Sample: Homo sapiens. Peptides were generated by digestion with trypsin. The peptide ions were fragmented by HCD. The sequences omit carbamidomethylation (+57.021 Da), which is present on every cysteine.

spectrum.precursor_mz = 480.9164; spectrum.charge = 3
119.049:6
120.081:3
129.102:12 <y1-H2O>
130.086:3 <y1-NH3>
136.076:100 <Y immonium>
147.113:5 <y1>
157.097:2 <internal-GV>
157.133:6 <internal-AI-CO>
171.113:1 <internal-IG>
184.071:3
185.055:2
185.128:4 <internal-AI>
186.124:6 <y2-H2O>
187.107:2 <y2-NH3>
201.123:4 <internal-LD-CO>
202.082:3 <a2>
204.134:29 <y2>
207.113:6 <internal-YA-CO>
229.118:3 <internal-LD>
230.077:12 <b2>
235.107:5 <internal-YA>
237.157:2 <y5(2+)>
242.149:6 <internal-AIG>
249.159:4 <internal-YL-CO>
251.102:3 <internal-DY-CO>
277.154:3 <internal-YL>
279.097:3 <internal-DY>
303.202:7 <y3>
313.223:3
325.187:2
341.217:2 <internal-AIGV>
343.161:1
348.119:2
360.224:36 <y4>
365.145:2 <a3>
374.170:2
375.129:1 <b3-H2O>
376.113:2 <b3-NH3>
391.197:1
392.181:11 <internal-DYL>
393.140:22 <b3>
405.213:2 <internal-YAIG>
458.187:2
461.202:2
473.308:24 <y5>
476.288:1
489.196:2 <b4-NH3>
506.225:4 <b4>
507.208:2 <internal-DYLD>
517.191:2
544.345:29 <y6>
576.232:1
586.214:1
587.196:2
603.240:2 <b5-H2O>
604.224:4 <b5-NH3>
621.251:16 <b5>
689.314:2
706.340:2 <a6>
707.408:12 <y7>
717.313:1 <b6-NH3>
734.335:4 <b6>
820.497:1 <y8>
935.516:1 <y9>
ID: NDYLDIYAIGVGK 99%
Modifications: none | Formula: C66H101N15O21 | Theoretical neutral mass: 1439.7296 Da | Intensity explained: 91% | Species: Homo sapiens | Measured neutral mass: 1439.727 Da | Order not fixed by the main ion series: N1-D2